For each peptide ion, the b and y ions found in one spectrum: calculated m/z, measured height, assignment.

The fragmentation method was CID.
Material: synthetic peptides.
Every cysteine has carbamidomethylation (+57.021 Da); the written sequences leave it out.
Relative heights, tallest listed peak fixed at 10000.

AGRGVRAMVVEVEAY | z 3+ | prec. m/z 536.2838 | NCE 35
713.39: 10000 [b14(2+)]
677.87: 3774 [b13(2+)]
182.08: 1383 [y1]
613.35: 807 [b12(2+)]
253.12: 759 [y2]
563.81: 273 [b11(2+)]
499.29: 205 [b10(2+)]
382.16: 159 [y3]
481.23: 74 [y4]
610.27: 53 [y5]
449.76: 48 [b9(2+)]
709.34: 32 [y6]
633.33: 23 [y11(2+)]
441.26: 12 [b5]
808.41: 11 [y7]
400.22: 10 [b8(2+)]
583.80: 9 [y10(2+)]
799.44: 6 [b8]
597.36: 5 [b6]
299.18: 5 [b6(2+)]
221.13: 4 [b5(2+)]
939.45: 4 [y8]
768.40: 4 [y14(2+)]
285.17: 2 [b3]
997.57: 1 [b10]

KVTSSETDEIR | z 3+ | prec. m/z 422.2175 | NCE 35
416.25: 10000 [b4]
317.16: 1464 [y5(2+)]
519.24: 1055 [y9(2+)]
633.32: 995 [y5]
532.27: 982 [y4]
632.33: 854 [b6]
367.19: 771 [b7(2+)]
288.20: 526 [y2]
489.22: 439 [b9(2+)]
503.28: 409 [b5]
381.69: 281 [y6(2+)]
175.12: 266 [y1]
329.22: 240 [b3]
266.64: 190 [y4(2+)]
468.72: 169 [y8(2+)]
545.77: 157 [b10(2+)]
228.17: 150 [b2]
733.37: 94 [b7]
209.13: 43 [y3(2+)]
252.14: 36 [b5(2+)]
848.40: 29 [b8]
977.44: 21 [b9]
208.63: 16 [b4(2+)]
762.36: 15 [y6]
425.20: 12 [y7(2+)]
849.39: 3 [y7]

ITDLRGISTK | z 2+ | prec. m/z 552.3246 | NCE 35
387.75: 10000 [y7(2+)]
495.78: 4128 [y9(2+)]
769.46: 3237 [b7]
957.54: 2639 [b9]
889.51: 2634 [y8]
774.48: 2036 [y7]
445.26: 1936 [y8(2+)]
856.49: 1517 [b8]
335.19: 1445 [y3]
990.56: 891 [y9]
505.30: 829 [y5]
599.35: 757 [b5]
661.40: 598 [y6]
330.17: 490 [b3]
248.16: 454 [y2]
215.14: 439 [b2]
656.37: 289 [b6]
300.18: 131 [b5(2+)]
331.20: 85 [y6(2+)]
253.15: 84 [y5(2+)]
385.23: 79 [b7(2+)]
443.25: 78 [b4]
479.27: 65 [b9(2+)]
428.75: 52 [b8(2+)]
328.69: 25 [b6(2+)]

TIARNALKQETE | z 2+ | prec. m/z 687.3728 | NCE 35
868.54: 10000 [b8]
740.44: 9380 [b7]
634.30: 3054 [y5]
563.32: 3000 [b10(2+)]
613.85: 2622 [b11(2+)]
996.59: 2427 [b9]
627.36: 1968 [b6]
498.80: 1869 [b9(2+)]
580.31: 1674 [y10(2+)]
506.21: 960 [y4]
747.39: 837 [y6]
1159.61: 741 [y10]
442.28: 731 [b4]
556.32: 681 [b5]
1125.64: 559 [b10]
249.11: 516 [y2]
932.47: 299 [y8]
818.43: 276 [y7]
544.79: 275 [y9(2+)]
434.77: 237 [b8(2+)]
215.14: 207 [b2]
1088.57: 203 [y9]
378.15: 184 [y3]
636.85: 147 [y11(2+)]
286.18: 72 [b3]
314.18: 62 [b6(2+)]
1226.69: 38 [b11]
374.20: 27 [y6(2+)]
466.74: 25 [y8(2+)]
1272.69: 6 [y11]

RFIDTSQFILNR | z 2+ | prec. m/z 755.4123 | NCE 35
978.54: 10000 [y8]
532.29: 8735 [b4]
515.33: 1702 [y4]
1353.72: 997 [y11]
995.49: 941 [b8]
1108.58: 938 [b9]
1335.71: 821 [b11]
1093.56: 693 [y9]
848.43: 627 [b7]
877.49: 584 [y7]
1206.65: 557 [y10]
1221.66: 530 [b10]
417.26: 470 [b3]
498.25: 393 [b8(2+)]
662.40: 366 [y5]
633.34: 228 [b5]
720.37: 209 [b6]
402.25: 177 [y3]
304.18: 149 [b2]
790.46: 118 [y6]
289.16: 113 [y2]
554.79: 85 [b9(2+)]
439.25: 52 [y7(2+)]
668.36: 48 [b11(2+)]
611.33: 33 [b10(2+)]
677.36: 27 [y11(2+)]
603.83: 14 [y10(2+)]
360.69: 11 [b6(2+)]
547.29: 8 [y9(2+)]

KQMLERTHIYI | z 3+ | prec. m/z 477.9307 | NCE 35
569.31: 10000 [b9(2+)]
650.85: 7437 [b10(2+)]
512.77: 2676 [b8(2+)]
295.17: 2467 [y2]
652.34: 1382 [y10(2+)]
466.25: 475 [y7(2+)]
588.32: 344 [y9(2+)]
401.73: 333 [y6(2+)]
408.25: 196 [y3]
251.15: 110 [b4(2+)]
522.80: 97 [y8(2+)]
393.72: 71 [b6(2+)]
630.33: 71 [b5]
444.24: 58 [b7(2+)]
388.20: 40 [b3]
545.31: 35 [y4]
1044.58: 35 [y8]
802.46: 29 [y6]
931.50: 26 [y7]
501.29: 24 [b4]
646.36: 23 [y5]
1024.54: 21 [b8]
257.16: 18 [b2]
786.43: 15 [b6]
887.48: 9 [b7]
1137.62: 3 [b9]
132.10: 2 [y1]
273.16: 2 [y4(2+)]
129.08: 1 [b2(2+)]

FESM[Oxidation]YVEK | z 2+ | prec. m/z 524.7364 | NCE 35
772.35: 10000 [y6]
773.32: 3372 [b6]
277.12: 2837 [b2]
901.40: 744 [y7]
902.36: 724 [b7]
276.16: 486 [y2]
685.32: 484 [y5]
538.29: 438 [y4]
375.22: 341 [y3]
386.68: 232 [y6(2+)]
674.25: 201 [b5]
364.15: 198 [b3]
511.19: 157 [b4]
451.20: 126 [y7(2+)]
343.16: 23 [y5(2+)]
269.65: 2 [y4(2+)]
147.11: 1 [y1]

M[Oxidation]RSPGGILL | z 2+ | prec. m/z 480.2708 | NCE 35
414.72: 10000 [b8(2+)]
415.29: 10000 [y4]
715.36: 5332 [b7]
245.19: 2020 [y2]
358.18: 1383 [b7(2+)]
358.27: 1383 [y3]
828.44: 839 [b8]
569.37: 383 [y6]
391.18: 367 [b3]
602.27: 212 [b6]
304.14: 119 [b2]
656.40: 112 [y7]
545.25: 80 [b5]
488.23: 29 [b4]
244.62: 16 [b4(2+)]
812.50: 9 [y8]
301.64: 9 [b6(2+)]
273.13: 3 [b5(2+)]

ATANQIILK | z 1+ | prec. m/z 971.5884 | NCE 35
712.40: 10000 [b7]
599.31: 7056 [b6]
486.23: 6768 [b5]
486.36: 6768 [y4]
825.48: 6147 [b8]
799.50: 3713 [y7]
728.47: 3342 [y6]
373.28: 2900 [y3]
614.42: 1671 [y5]
358.17: 980 [b4]
900.55: 548 [y8]